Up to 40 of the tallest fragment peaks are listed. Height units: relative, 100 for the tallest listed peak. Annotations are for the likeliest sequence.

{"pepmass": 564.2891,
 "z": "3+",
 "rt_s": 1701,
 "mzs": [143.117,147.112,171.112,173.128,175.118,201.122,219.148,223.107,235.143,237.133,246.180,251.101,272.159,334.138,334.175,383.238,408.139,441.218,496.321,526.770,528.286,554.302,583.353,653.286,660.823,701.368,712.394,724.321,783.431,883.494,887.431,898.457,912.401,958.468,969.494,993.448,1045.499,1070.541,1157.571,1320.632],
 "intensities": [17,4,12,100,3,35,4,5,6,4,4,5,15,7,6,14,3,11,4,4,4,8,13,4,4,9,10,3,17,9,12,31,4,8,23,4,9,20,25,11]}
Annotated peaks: y1 (147.11), y2 (246.18), y3 (383.24), y4 (496.32), y5 (583.35), y6 (712.39), y7 (783.43), y8 (898.46), y9 (969.49), y10 (1070.54), y11 (1157.57), y12 (1320.63), y12++ (660.82), b2 (201.12), b3 (272.16), y8-NH3++ (441.22), y10-H2O++ (526.77), a2 (173.13), int(VA-CO) (143.12), int(VA) (171.11), int(YS-CO) (223.11), int(HV) (237.13), int(YS) (251.10), int(AVY) (334.18)
Possible peptides:
#1 TVAVYSTADAESLHVK, 0.99
Modifications: none | Elemental formula: C74H119N19O26 | Mass error: -7.0 ppm | Backbone bonds with an ion: 14 of 15 | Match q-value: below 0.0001 | Observed mass: 1689.845 Da
Likely interfering peptide: KYEDISAGEFLHER (3+, m/z 565.27): y1 (175.12), y4 (554.30), y5 (701.37), y7 (887.43), y8 (958.47), b9 (993.45), y9 (1045.50)

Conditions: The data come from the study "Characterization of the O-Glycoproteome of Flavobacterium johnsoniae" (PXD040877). Sampled organism(s): Flavobacterium johnsoniae UW101. Conditions of this sample: strain: UW101; material: soluble fraction; extract: SDS-PAGE gel bands, trypsin digest. The enzyme used for digestion was trypsin. Acquired on Orbitrap Fusion Lumos.